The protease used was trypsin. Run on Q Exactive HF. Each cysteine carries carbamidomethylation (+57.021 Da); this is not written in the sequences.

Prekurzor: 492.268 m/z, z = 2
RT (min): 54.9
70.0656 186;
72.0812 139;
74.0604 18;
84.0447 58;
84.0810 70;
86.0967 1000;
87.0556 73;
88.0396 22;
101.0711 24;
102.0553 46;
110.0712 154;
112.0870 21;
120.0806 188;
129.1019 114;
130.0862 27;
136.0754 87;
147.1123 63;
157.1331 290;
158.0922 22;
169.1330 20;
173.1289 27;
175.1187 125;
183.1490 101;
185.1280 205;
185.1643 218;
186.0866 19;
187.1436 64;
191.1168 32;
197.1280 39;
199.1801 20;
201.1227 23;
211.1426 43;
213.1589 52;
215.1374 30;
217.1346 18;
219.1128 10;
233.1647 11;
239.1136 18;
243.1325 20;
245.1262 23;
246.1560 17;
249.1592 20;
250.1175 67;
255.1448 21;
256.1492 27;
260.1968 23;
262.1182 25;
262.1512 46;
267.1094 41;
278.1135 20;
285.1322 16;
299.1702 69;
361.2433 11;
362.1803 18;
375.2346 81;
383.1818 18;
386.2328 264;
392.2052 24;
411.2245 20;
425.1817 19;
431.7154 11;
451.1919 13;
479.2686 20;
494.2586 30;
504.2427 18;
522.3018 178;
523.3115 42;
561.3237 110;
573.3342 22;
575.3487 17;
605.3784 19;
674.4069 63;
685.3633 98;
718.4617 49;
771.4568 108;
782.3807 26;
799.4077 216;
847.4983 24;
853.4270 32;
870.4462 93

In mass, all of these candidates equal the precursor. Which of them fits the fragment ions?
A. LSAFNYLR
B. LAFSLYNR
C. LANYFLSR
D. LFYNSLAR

Candidate C. Ion types: b and y; matched: 4 for A, 4 for B, 9 for C and 3 for D.

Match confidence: high, 99%
Peak assignments: immonium L/I at 86.0967 | immonium N at 87.0556 | immonium R-NH3 at 112.0870 | immonium F at 120.0806 | immonium Y at 136.0754 | a2 at 157.1331 | y1-NH3 at 158.0922 | int LS-CO at 173.1289 | y1 at 175.1187 | b2 at 185.1280 | int AN at 186.0866 | int LS at 201.1227 | y2-NH3 at 245.1262 | int NY-CO at 250.1175 | y2 at 262.1512 | int NY at 278.1135 | b3 at 299.1702 | y3 at 375.2346 | int NYF at 425.1817 | y4 at 522.3018 | y5 at 685.3633 | y6-NH3 at 782.3807 | y6 at 799.4077 | y7 at 870.4462
Likely also present: LVPLAETIK (2+), giving y1 at 147.1123 | b2 at 213.1589 | y2 at 260.1968 | y3 at 361.2433 | y5 at 561.3237 | y6 at 674.4069 | y7 at 771.4568